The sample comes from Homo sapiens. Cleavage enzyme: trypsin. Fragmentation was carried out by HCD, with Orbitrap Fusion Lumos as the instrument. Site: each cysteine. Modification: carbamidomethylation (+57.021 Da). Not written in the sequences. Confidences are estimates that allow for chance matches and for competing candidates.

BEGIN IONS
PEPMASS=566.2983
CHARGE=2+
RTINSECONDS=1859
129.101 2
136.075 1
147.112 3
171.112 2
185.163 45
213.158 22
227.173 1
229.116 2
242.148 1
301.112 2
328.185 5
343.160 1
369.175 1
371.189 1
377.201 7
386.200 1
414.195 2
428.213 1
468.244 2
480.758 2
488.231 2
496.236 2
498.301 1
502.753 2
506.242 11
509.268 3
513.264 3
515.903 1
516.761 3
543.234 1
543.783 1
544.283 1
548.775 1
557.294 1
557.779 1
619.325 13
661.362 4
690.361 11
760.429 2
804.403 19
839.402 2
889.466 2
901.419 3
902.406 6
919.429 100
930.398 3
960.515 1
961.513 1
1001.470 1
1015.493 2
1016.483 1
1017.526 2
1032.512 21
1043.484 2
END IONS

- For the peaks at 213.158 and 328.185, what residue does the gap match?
  The residue matching the gap of 115.027 is aspartate (D), residue mass 115.027.

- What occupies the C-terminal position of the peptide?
  Lysine, symbol K.

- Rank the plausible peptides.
  VLDNAIETEK
Confidence: 0.99

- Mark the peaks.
  129.101 is y1-H2O | 147.112 is y1 | 185.163 is a2 | 213.158 is b2 | 229.116 is int(LD) | 301.112 is int(DNA) | 328.185 is b3 | 343.160 is int(LDN) | 377.201 is y3 | 414.195 is int(LDNA) | 428.213 is int(NAIE) | 488.231 is y4-H2O | 496.236 is b5-NH3 | 506.242 is y4 | 513.264 is b5 | 516.761 is y9++ | 557.294 is p-H2O++ | 557.779 is p-NH3++ | 619.325 is y5 | 690.361 is y6 | 804.403 is y7 | 839.402 is b8-NH3 | 901.419 is y8-H2O | 902.406 is y8-NH3 | 919.429 is y8 | 1015.493 is y9-NH3 | 1032.512 is y9
Looks chimeric with: LGAEVYHTLK (2+), giving 171.112 is b2 | 242.148 is b3 | 371.189 is b4 | 498.301 is y4 | 661.362 is y5 | 760.429 is y6 | 889.466 is y7 | 1017.526 is y9